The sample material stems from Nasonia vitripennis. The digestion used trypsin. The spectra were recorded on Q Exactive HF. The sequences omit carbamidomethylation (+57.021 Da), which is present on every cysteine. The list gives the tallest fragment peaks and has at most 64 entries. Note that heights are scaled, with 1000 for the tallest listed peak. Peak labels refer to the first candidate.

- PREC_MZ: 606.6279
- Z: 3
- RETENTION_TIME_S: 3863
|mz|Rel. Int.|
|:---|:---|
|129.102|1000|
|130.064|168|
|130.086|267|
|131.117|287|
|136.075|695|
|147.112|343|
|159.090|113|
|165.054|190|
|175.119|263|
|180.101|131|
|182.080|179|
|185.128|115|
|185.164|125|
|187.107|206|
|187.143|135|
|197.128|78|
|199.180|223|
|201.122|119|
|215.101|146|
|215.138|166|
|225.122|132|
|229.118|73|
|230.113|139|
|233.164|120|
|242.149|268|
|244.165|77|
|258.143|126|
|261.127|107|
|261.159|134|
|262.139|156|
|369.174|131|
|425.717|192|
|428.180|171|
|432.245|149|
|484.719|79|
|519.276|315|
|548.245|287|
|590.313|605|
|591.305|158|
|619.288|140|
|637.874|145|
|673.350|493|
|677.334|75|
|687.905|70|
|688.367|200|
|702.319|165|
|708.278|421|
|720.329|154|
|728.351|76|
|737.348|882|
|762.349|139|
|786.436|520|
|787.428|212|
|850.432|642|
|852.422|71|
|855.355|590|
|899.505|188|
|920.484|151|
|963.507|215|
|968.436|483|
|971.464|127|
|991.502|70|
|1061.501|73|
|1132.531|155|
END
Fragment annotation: 147.11 = y1 +K, 262.14 = y2 +D, 432.25 = y4 +GL, 519.28 = y5 +S, 590.31 = y6 +A, 737.35 = y7 +M(ox), 369.17 = y7 2+, 850.43 = y8 +I, 425.72 = y8 2+, 963.51 = y9 +L, 591.31 = y11 2+ +AF, 708.28 = b7, 855.36 = b8 +F, 428.18 = b8 2+, 968.44 = b9 +L, 484.72 = b9 2+, 129.10 = y1-H2O, 130.09 = y1-NH3, 673.35 = y7-CH4SO, 720.33 = y7-NH3, 786.44 = y8-CH4SO, 201.12 = internal LD-CO, 229.12 = internal LD, 233.16 = internal FL-CO, 258.14 = internal SGL, 261.13 = internal IM(ox), 261.16 = internal FL
What it could be:
* GHQGPCAFLIM(ox)ASGLDK (prob. 99%)
PTMs: oxidation on M11
Chemical formula: C78H124N22O24S2
Theoretical neutral mass: 1816.8600 Da
Precursor error: +1.0 ppm
Backbone bonds with an ion: 10 of 16
Precursor neutral mass: 1816.862 Da
Order taken from the database: G1-C6, G14-L15